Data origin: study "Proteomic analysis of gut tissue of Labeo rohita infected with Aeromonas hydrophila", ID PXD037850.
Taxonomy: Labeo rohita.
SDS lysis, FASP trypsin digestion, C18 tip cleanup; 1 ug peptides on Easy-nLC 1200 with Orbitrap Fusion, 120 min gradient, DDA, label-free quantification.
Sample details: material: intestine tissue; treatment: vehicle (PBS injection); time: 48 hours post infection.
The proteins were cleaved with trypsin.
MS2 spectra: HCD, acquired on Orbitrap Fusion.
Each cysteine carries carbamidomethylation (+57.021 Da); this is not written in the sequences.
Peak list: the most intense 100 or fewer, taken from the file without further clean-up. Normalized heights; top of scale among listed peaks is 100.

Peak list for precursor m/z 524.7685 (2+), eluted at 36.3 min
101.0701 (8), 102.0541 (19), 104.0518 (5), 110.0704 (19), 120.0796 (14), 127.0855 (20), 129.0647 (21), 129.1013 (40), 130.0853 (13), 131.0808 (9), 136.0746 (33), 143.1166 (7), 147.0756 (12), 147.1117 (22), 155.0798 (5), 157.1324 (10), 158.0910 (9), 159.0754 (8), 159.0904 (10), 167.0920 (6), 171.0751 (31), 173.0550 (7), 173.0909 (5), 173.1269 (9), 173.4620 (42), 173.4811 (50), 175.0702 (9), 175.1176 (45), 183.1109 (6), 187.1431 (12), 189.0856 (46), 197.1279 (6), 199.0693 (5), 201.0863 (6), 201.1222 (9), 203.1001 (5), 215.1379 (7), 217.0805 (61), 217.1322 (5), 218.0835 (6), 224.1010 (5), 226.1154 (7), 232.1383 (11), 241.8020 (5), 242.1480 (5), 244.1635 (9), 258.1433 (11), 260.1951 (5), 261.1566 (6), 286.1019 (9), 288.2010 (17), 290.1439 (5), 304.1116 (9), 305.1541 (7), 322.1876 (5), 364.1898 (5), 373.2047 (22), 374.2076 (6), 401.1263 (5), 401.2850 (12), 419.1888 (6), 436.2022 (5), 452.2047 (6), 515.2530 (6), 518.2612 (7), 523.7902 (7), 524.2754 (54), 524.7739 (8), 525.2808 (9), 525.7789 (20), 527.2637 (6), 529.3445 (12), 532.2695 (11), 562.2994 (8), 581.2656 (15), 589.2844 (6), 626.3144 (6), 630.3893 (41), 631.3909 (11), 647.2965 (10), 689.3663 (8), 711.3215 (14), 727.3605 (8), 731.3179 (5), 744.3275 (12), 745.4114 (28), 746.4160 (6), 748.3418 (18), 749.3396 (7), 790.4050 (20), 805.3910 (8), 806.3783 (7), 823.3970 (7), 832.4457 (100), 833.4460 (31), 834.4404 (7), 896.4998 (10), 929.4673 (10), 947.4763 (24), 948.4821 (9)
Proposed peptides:
* TDSDTQLIR - secure
Modified residues: none | Theoretical neutral mass: 1047.5197 Da | Error: +2.7 ppm | Matched intensity: 35% | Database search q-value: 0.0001 | Precursor neutral mass: 1047.522 Da | Order not shown by the fragments: none
Fragment annotation:
- imm(Q), 101.0701
- y1-NH3+, 158.0910
- y1+, 175.1176
- a2+, 189.0856
- b2-H2O+, 199.0693
- b2+, 217.0805
- b2+ 13C, 218.0835
- b3-H2O+, 286.1019
- y2+, 288.2010
- b3+, 304.1116
- b4-H2O+, 401.1263
- y3+, 401.2850
- y4+, 529.3445
- y5+, 630.3893
- y5+ 13C, 631.3909
- y6+, 745.4114
- y6+ 13C, 746.4160
- y7+, 832.4457
- y7+ 13C, 833.4460
- y8-H2O+, 929.4673
- y8+, 947.4763
- y8+ 13C, 948.4821
Further peaks fit a co-eluting peptide: NKHEAMITDLEDR, 3+, precursor 524.59. Ions: y2+ 290.1439, y3+ 419.1888, y4+ 532.2695, y5+ 647.2965, b6+ 711.3215, y6+ 748.3418